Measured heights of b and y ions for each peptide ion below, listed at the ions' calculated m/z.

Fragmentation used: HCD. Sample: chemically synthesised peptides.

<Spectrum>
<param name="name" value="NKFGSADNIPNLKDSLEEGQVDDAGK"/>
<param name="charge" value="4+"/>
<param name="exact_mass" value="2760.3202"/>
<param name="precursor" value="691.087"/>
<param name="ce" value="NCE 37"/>
<mz>834.374 505.225 604.294 275.171 390.198 789.374 204.134 720.331 907.942 605.304 147.113 243.145 918.416 947.458 732.352 1047.459 1362.602 1247.575 534.267 745.852 417.691 859.416 1490.697 573.279 791.384 802.394 447.235 474.233 801.400 360.669 677.332 1160.543 535.265 366.680 395.190 853.405 1021.505 1158.554</mz>
<ab>100 82 75 63 53 50 45 40 33 31 24 23 23 20 14 14 13 11 9 8 7 7 7 6 6 6 5 5 5 4 4 4 3 2 2 2 2 2</ab>
<ion>"b8" "y5" "y6" "y3" "y4" "y8" "y2" "b7" "y17^2+" "b6" "y1" "b2" "y9" "b9" "y7" "y10" "y13" "y12" "b5" "y14^2+" "b8^2+" "y16^2+" "y14" "y16^3+" "b22^3+" "y15^2+" "b4" "b9^2+" "b15^2+" "b7^2+" "b19^3+" "y11" "y15^3+" "y7^2+" "y8^2+" "b24^3+" "y19^2+" "b11"</ion>
</Spectrum>

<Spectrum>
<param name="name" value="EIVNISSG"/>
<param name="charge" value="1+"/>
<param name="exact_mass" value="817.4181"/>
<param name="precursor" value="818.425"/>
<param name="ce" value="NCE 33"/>
<mz>456.245 243.134 342.202 569.329 250.103 163.071 363.187 477.230 576.299</mz>
<ab>100 94 48 38 9 6 6 4 4</ab>
<ion>"b4" "b2" "b3" "b5" "y3" "y2" "y4" "y5" "y6"</ion>
</Spectrum>

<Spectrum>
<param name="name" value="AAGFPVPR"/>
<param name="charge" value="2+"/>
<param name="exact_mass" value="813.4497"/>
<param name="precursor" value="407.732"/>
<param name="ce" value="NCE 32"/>
<mz>468.293 672.383 272.172 143.081 175.119 200.103 234.650 371.240 615.361 743.420</mz>
<ab>100 33 23 22 22 22 12 4 4 4</ab>
<ion>"y4" "y6" "y2" "b2" "y1" "b3" "y4^2+" "y3" "y5" "y7"</ion>
</Spectrum>

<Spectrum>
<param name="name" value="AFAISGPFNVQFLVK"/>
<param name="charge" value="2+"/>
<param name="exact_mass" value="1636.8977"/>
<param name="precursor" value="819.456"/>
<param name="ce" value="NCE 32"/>
<mz>290.150 219.113 1235.678 1148.646 1091.625 634.392 506.334 147.113 546.316 847.504 246.181 1348.762 733.461 359.265 490.266 994.572 403.234 574.827 1419.799 791.409</mz>
<ab>100 91 46 26 20 15 12 10 10 10 8 7 6 5 4 4 3 3 3 2</ab>
<ion>"b3" "b2" "y11" "y10" "y9" "y5" "y4" "y1" "y9^2+" "y7" "y2" "y12" "y6" "y3" "b5" "y8" "b4" "y10^2+" "y13" "b8"</ion>
</Spectrum>

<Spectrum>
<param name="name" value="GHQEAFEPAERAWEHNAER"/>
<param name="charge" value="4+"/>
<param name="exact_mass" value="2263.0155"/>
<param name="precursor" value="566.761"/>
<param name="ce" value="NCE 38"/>
<mz>733.350 489.242 195.088 175.119 684.824 523.226 626.300 797.871 871.406 906.924 323.146 375.199 584.784 670.294 452.189 313.654 1012.460 649.305 755.343 971.446 304.162 799.337 245.124</mz>
<ab>100 42 37 22 17 15 14 13 11 11 9 9 9 9 8 5 5 4 4 4 3 3 2</ab>
<ion>"y12^2+" "y4" "b2" "y1" "y11^2+" "b5" "y5" "y13^2+" "y14^2+" "y15^2+" "b3" "y3" "y9^2+" "b6" "b4" "y5^2+" "y8" "y10^2+" "y6" "y16^2+" "y2" "b7" "y4^2+"</ion>
</Spectrum>

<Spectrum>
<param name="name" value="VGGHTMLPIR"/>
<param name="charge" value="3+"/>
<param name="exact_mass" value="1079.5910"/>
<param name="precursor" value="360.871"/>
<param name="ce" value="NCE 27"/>
<mz>385.256 730.428 491.269 629.380 175.119 498.340 434.247 193.132 583.266 452.225 453.747 288.203 157.097 351.178 226.616</mz>
<ab>100 75 59 48 37 32 26 14 14 9 9 8 5 4 3</ab>
<ion>"y3" "y6" "y9^2+" "y5" "y1" "y4" "y7^2+" "y3^2+" "b6" "b5" "b9^2+" "y2" "b2" "b4" "b5^2+"</ion>
</Spectrum>

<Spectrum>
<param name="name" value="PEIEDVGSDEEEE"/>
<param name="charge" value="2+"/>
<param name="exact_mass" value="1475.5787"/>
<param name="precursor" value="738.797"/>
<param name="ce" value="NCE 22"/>
<mz>148.060 683.325 794.269 1200.490 277.103 584.256 1329.533 1071.448 469.229 827.378 650.215 942.405 740.346 893.337 340.187 227.103</mz>
<ab>100 86 70 52 47 45 33 32 26 16 15 14 13 13 10 8</ab>
<ion>"y1" "b6" "y7" "b11" "y2" "b5" "b12" "b10" "b4" "b8" "y5" "b9" "b7" "y8" "b3" "b2"</ion>
</Spectrum>

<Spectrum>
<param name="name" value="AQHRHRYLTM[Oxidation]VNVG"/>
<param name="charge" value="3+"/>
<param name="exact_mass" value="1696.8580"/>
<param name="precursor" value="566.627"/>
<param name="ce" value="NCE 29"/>
<mz>762.386 655.830 705.365 175.108 582.313 531.789 289.151 493.263 200.103 749.386</mz>
<ab>100 58 40 15 11 4 2 2 1 1</ab>
<ion>"b12^2+" "b10^2+" "b11^2+" "y2" "b9^2+" "b8^2+" "y3" "b4" "b2" "y7"</ion>
</Spectrum>

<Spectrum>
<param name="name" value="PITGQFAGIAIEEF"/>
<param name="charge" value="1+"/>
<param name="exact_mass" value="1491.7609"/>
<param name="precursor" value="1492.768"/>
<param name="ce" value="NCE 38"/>
<mz>211.144 312.192 497.272 369.213 644.340 772.399 715.377 166.086 885.483</mz>
<ab>100 92 69 56 34 22 11 9 9</ab>
<ion>"b2" "b3" "b5" "b4" "b6" "b8" "b7" "y1" "b9"</ion>
</Spectrum>